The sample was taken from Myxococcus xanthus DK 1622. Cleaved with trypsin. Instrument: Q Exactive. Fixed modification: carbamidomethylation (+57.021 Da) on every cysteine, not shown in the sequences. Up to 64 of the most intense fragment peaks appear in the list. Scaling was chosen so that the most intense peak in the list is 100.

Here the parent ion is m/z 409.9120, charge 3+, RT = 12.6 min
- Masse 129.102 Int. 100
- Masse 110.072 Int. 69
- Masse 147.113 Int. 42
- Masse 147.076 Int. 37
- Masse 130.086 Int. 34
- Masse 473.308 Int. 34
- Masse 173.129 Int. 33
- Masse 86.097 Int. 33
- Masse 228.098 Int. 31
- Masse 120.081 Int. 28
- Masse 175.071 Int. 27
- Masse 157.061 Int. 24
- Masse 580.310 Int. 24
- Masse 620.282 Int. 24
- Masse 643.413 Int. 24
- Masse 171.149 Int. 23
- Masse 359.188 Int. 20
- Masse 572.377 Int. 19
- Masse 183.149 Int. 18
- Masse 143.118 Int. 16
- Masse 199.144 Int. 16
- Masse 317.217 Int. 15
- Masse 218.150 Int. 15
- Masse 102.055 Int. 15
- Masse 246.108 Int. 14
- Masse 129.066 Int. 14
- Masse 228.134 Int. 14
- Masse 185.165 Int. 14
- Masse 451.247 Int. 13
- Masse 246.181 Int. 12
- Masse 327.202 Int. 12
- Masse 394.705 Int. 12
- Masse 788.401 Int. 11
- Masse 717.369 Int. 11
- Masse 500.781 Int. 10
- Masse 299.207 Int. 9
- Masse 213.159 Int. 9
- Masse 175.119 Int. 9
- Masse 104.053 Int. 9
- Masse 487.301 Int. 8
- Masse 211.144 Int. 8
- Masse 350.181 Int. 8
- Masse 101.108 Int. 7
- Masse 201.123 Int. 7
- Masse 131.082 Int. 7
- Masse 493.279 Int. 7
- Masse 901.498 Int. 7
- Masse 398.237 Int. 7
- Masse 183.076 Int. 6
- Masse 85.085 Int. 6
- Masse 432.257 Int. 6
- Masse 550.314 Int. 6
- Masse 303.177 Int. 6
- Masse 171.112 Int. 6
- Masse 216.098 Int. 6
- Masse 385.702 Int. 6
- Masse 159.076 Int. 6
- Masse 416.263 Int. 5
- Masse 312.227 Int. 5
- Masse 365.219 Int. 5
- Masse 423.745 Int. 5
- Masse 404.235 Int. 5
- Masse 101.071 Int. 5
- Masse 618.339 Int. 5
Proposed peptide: KVVLAHSGAFAK (99%)
Mods: none
Mass error: +0.5 ppm
Explained intensity: 49%
Taxon: Myxococcus xanthus
Neutral mass: 1226.714 Da
Residues the ladder does not order: G8-A9
Interpreted peaks: 86.097 is imm(L/I); 101.108 is a1; 110.072 is imm(H); 120.081 is imm(F); 129.102 is y1-H2O; 130.086 is y1-NH3; 147.113 is y1; 201.123 is y2-NH3; 211.144 is b2-NH3; 216.098 is int SGA; 218.150 is y2; 312.227 is int VVL; 350.181 is y7-H2O^2+; 359.188 is y7^2+; 365.219 is y3; 385.702 is y8-H2O^2+; 394.705 is y8^2+; 404.235 is precursor-NH3^3+; 423.745 is b9-NH3^2+; 432.257 is b9^2+; 451.247 is y9^2+; 493.279 is y5; 500.781 is y10^2+; 550.314 is y11^2+; 580.310 is y6; 717.369 is y7; 788.401 is y8; 901.498 is y9